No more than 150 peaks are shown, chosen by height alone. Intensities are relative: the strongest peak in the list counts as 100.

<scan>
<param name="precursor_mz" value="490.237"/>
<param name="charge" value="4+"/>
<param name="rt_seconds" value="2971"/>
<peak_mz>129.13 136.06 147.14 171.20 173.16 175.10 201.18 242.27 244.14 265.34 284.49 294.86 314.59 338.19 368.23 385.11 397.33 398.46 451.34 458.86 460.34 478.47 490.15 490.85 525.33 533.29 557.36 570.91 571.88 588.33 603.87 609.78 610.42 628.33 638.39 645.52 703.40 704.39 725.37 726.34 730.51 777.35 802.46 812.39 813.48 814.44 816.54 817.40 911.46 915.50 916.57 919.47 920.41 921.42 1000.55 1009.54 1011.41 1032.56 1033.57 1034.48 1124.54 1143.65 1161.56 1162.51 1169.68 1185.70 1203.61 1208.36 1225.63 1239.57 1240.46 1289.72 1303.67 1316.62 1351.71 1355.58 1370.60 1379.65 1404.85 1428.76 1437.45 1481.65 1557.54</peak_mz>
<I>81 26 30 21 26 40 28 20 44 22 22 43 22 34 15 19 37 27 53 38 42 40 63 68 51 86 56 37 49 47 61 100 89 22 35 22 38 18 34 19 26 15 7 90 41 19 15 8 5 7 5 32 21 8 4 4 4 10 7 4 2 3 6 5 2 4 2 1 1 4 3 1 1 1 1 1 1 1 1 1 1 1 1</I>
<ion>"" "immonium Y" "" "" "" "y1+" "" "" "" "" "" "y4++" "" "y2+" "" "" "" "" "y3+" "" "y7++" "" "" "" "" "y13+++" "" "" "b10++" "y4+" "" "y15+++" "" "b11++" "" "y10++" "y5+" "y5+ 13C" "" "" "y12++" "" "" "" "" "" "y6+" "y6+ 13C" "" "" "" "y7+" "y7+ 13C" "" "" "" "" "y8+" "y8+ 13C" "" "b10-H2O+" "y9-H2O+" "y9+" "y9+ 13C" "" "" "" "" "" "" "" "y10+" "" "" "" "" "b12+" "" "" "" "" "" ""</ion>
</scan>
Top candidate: MDDHGLKEICLDHLYR
Est. probability: 99%
Modified residues: none
Chemical formula: C84H132N24O26S2
Monoisotopic mass: 1956.9186 Da
Matched intensity: 38%
Cleavages seen: 13 of 15
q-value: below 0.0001
Protein's organism: Mus musculus
Precursor neutral mass: 1956.919 Da
Order taken from the database: G5-L6

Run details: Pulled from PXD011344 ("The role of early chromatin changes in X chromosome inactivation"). Organism of origin: Mus musculus. Conditions of this sample: strain: TX1072 female embryonic stem cell line or derived clone; material: embryonic stem cell nuclear extract; extract: anti-FLAG immunoprecipitation, on-bead digest. Proteolysis: trypsin. The fragmentation method was HCD, and the measurements were made on Orbitrap Fusion. MS2 resolution: low (0.5 m/z tolerance).